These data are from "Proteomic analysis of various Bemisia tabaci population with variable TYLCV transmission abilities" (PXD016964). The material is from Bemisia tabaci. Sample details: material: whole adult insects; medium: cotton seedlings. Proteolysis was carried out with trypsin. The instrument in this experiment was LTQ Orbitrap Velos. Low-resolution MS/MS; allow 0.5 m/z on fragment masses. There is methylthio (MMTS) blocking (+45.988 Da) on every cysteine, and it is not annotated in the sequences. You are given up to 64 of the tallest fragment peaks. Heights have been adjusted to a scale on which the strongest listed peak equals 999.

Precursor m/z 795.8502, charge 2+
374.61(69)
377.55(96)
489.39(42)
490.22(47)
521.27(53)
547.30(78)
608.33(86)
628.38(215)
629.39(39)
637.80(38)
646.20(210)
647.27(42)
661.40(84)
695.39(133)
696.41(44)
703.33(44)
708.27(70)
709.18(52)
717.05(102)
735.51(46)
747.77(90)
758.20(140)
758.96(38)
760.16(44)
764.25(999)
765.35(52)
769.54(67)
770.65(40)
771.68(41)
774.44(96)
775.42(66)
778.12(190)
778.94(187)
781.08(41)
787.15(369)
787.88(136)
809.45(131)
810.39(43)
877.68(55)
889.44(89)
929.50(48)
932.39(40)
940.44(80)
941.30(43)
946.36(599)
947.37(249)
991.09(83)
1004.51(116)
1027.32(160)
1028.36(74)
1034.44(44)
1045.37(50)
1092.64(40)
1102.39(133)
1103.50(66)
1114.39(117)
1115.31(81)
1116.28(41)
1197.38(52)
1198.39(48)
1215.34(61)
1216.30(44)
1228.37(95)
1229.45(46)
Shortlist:
  SAGFNSSMNSSFGAAR (firm, 99%)
Modified residues: none | Formula: C65H99N21O24S | Calculated mass: 1589.6893 Da | Precursor mass error: -2.1 ppm | Taxon: Bemisia tabaci | Neutral mass: 1589.686 Da
Annotated peaks:
521.27: y5
608.33: y6 +S
695.39: y7 +S
809.45: y8 +N
940.44: y9 +M
1027.32: y10 +S
1114.39: y11 +S
1228.37: y12 +N
717.05: y14²⁺ +GF
547.30: b6-NH3
764.25: b8-H2O
787.15: parent-H2O²⁺
696.41: y7 iso1
810.39: y8 iso1
941.30: y9 iso1
1028.36: y10 iso1
1115.31: y11 iso1
1229.45: y12 iso1